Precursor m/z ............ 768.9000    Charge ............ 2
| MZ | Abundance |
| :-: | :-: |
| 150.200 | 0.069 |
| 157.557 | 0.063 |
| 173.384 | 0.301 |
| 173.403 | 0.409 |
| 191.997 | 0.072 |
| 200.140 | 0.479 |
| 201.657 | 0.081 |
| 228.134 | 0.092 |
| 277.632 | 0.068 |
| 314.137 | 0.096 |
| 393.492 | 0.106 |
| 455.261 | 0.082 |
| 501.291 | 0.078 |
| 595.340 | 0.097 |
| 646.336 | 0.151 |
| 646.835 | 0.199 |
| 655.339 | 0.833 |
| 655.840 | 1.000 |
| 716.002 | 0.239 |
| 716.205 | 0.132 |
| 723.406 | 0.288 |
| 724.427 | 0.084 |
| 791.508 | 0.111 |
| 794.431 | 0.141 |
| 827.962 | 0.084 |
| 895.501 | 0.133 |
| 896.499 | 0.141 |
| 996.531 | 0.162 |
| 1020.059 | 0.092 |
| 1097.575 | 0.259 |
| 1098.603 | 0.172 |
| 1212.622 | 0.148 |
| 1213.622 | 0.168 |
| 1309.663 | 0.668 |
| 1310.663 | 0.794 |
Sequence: unknown
Measured neutral mass: 1535.785 Da

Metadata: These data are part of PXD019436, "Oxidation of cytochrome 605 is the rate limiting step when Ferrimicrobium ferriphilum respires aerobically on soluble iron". The sample was prepared from Ferrimicrobium acidiphilum DSM 19497. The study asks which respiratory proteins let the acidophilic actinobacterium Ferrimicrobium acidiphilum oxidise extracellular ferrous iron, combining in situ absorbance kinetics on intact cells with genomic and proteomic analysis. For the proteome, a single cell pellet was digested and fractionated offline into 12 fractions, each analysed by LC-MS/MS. Sample details: run type: fraction series; strain: DSM 19497; material: cells; fraction: basic reverse phase fraction 07. Cleavage enzyme: trypsin. Spectra were acquired by HCD fragmentation; the instrument was Orbitrap Fusion.